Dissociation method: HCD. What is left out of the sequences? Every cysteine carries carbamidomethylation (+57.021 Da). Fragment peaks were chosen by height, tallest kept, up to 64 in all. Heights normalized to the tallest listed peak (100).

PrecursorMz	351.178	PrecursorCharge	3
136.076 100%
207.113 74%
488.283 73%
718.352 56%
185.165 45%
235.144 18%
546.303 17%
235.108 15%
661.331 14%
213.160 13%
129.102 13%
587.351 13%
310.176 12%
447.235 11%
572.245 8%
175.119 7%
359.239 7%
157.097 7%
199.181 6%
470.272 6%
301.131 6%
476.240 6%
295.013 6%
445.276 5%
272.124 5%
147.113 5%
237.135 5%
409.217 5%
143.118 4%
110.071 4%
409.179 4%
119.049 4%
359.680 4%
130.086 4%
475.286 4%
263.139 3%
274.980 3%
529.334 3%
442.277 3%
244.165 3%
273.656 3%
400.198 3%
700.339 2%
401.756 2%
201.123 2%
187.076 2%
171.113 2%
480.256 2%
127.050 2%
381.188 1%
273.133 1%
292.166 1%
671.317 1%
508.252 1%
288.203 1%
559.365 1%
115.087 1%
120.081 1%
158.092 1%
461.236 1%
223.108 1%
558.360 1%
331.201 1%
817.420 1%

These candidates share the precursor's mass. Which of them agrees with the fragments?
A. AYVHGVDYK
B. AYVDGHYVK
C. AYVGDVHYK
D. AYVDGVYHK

AYVGDVHYK, option C. b and y ions with a match: 7 for A, 8 for B, 11 for C and 9 for D.

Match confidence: 0.99
Fragment annotation: 110.071 H immonium, 129.102 y1-H2O, 130.086 y1-NH3, 136.076 Y immonium, 147.113 y1, 157.097 VG internal, 207.113 a2, 235.108 b2, 235.144 YV-CO internal, 237.135 VH internal, 263.139 YV internal, 272.124 VGD internal, 273.133 HY-CO internal, 273.656 y4++, 292.166 y2-H2O, 301.131 HY internal, 310.176 y2, 359.680 y6++, 400.198 VHY internal, 409.217 y7++, 447.235 y3, 546.303 y4, 661.331 y5, 700.339 y6-H2O, 718.352 y6, 817.420 y7